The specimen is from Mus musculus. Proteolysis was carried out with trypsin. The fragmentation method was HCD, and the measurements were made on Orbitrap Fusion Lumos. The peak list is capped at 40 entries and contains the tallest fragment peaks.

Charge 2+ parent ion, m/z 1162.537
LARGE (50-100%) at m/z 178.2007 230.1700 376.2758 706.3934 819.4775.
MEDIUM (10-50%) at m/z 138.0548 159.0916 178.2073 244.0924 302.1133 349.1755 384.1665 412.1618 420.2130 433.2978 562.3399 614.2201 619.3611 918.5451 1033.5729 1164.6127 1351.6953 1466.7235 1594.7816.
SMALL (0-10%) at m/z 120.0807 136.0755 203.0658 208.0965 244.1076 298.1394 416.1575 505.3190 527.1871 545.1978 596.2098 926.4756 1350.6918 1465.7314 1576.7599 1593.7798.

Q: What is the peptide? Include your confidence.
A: EGGWDSVQDWMDVLSGGEK[TMT6plex] (confidence 99%)

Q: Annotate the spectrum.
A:
159.0916 imm W
203.0658 internal DS
230.1700 intact tag
244.0924 b3
244.1076 internal GW
302.1133 internal WD
376.2758 y1
412.1618 b4-H2O
416.1575 internal GGWD
505.3190 y2
527.1871 b5-H2O
545.1978 b5
562.3399 y3
614.2201 b6-H2O
619.3611 y4
706.3934 y5
819.4775 y6
918.5451 y7
1033.5729 y8
1164.6127 y9
1350.6918 y10
1351.6953 y10 iso1
1465.7314 y11
1466.7235 y11 iso1
1576.7599 y12-NH3
1593.7798 y12
1594.7816 y12 iso1

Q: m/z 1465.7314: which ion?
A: Peak m/z 1465.7314 -> y11: the last 11 residues (DWMDVLSGGEK), charge 1+.

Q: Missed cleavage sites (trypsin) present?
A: No site was missed.